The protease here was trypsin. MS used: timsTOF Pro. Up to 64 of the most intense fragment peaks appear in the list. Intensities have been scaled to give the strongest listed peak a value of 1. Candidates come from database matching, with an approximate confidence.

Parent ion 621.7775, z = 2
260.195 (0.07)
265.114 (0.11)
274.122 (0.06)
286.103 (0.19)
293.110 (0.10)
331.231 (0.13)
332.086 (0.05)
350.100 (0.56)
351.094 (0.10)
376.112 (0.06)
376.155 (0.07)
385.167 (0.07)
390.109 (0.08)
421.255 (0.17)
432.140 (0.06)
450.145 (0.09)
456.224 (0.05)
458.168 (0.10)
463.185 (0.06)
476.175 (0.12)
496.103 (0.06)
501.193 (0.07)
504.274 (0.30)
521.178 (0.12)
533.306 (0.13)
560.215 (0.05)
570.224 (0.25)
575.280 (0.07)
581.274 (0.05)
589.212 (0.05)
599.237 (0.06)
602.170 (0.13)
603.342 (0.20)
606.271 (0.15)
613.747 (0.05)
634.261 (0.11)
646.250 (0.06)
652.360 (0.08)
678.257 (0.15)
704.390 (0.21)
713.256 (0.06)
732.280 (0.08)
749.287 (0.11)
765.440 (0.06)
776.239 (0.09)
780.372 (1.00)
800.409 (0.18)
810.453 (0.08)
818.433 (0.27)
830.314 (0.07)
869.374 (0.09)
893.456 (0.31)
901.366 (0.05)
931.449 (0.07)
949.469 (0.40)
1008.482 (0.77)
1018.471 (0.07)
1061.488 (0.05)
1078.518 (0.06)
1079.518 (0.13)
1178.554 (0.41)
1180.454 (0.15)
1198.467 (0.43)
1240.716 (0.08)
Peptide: SM(+15.99)DLC(+57.02)SMAALK
Estimated probability: 99%
Elemental formula: C49H87N13O18S3 | Theoretical neutral mass: 1241.5454 Da | Error: -4.0 ppm | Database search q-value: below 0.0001 | Protein match: Complement component 6, duplicate 2 (LOC116034818, A0A8D0DE00) | Protein positions: 940-950 | Order taken from the database: S1-M2, C5-S6, M7-A8, L10-K11
Assignments: 260.195 = y2, 274.122 = internal-MAA, 286.103 = b3-CH4SO, 331.231 = y3, 332.086 = b3-H2O, 350.100 = b3, 376.155 = internal-M(+15.99)DL, 450.145 = internal-C(+57.02)SMA, 463.185 = b4, 533.306 = y5, 646.250 = b6-CH4SO, 780.372 = y7, 893.456 = y8, 1008.482 = y9
Probable co-eluting peptide: YEMNTVLSER (2+, m/z 621.29): 293.110 = b2, 504.274 = y4, 603.342 = y5, 704.390 = y6, 818.433 = y7, 949.469 = y8, 1078.518 = y9